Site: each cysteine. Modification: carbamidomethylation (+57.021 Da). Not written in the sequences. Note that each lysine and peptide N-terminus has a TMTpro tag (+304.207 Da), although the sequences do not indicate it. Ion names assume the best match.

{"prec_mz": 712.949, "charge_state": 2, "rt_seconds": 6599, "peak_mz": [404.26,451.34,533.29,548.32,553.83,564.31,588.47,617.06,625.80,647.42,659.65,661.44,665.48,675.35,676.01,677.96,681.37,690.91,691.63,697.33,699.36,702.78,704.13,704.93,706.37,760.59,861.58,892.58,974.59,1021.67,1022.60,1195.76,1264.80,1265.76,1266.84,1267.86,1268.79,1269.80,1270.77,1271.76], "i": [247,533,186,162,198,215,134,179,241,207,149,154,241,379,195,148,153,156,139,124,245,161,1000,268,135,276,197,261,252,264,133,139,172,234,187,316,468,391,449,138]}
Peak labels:
b1 404.26
y1 451.34
b2 533.29
y2 564.31
b3 647.42
y3 665.48
prec-18^2 704.13
y4-18 or b4 760.59
b5 861.58
y5 892.58
b6 974.59
y6 1021.67
y6 13C 1022.60
Sequence: VENLTLK
Assignment confidence: 0.99
Chemical formula: C52[13C]14H115N11[15N]4O18; Theoretical neutral mass: 1423.8896 Da; Protein: Transcription initiation factor TFIID subunit 7-like (TAF7L, Q5H9L4); Taxon: Homo sapiens

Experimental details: The sample originates from Homo sapiens. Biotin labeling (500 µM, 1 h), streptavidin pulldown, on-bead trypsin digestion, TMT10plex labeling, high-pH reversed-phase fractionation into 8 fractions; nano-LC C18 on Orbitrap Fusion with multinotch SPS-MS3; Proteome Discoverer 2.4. Recorded for this sample: strain: HEK293A; material: cells; extract: streptavidin pulldown of biotinylated proteins; multiplexed conditions: Galphaq(Q209L)-TurboID, Galphaq(wild type)-TurboID, TurboID-CaaX control. Proteolysis: trypsin. Instrument: Orbitrap Fusion (fragmentation by CID). Fragment masses are of low resolution, good to about 0.5 m/z.